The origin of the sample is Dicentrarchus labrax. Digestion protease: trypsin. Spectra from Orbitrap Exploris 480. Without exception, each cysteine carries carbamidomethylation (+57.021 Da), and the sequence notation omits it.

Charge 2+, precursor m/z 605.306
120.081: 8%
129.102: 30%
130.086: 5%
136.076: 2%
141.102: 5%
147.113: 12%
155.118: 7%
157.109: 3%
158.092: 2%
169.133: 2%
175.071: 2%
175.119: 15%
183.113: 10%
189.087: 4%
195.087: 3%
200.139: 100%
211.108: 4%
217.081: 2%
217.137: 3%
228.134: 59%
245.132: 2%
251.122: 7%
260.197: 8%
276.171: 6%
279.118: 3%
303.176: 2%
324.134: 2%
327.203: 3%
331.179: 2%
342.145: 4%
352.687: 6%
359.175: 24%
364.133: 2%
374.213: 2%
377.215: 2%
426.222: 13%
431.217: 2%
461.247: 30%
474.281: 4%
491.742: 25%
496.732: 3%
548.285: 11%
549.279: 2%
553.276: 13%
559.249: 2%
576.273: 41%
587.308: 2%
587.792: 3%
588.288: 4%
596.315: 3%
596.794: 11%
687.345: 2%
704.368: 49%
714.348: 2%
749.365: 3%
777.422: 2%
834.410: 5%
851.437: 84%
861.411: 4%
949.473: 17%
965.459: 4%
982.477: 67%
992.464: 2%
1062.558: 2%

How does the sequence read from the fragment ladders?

A precursor at m/z 605.306 with charge 2+ means a neutral mass of 1208.597 Da.

y series, C-terminal residue first, counted from water plus a proton (19.018):
y1 175.119: +156.101 = R
y2 303.176: +128.057 = Q
y3 374.213: +71.037 = A
y4 461.247: +87.034 = S
y5 576.273: +115.026 = D
y6 704.368: +128.095 = K
y7 851.437: +147.069 = F
y8 982.477: +131.040 = M
Subtract the last y ion from the whole peptide (MH+): 227.13 = a gap that may be A + R, or L/I + N, or Q + V (this step gives no order)

b fragments, read from the N-terminus, starting with one proton (1.007):
b2 228.134: +227.127 = a gap that may be A + R, or L/I + N, or Q + V (this step gives no order)
b3 359.175: +131.041 = M
b? 749.365: +390.190 = residues left unassigned

Partial sequence: <gap 227.127>MFKDSAQR.

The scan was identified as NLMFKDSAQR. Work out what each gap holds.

The gap of 227.127 is NL, calculated 227.127.
Calculated mass 1208.597 Da; observed 1208.597 Da.

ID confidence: 99%
Fragment assignments:
175.119 y1
303.176 y2
374.213 y3
461.247 y4
576.273 y5
704.368 y6
352.687 y6^2
851.437 y7
426.222 y7^2
982.477 y8
491.742 y8^2
548.285 y9^2
228.134 b2
359.175 b3
749.365 b6
157.109 y1-H2O
158.092 y1-NH3
559.249 y5-NH3
687.345 y6-NH3
834.410 y7-NH3
965.459 y8-NH3
211.108 b2-NH3
342.145 b3-NH3
200.139 a2
331.179 a3
596.794 p-NH3^2
217.137 int LM-CO
245.132 int LM
251.122 int MF-CO
276.171 int FK
279.118 int MF
120.081 imm F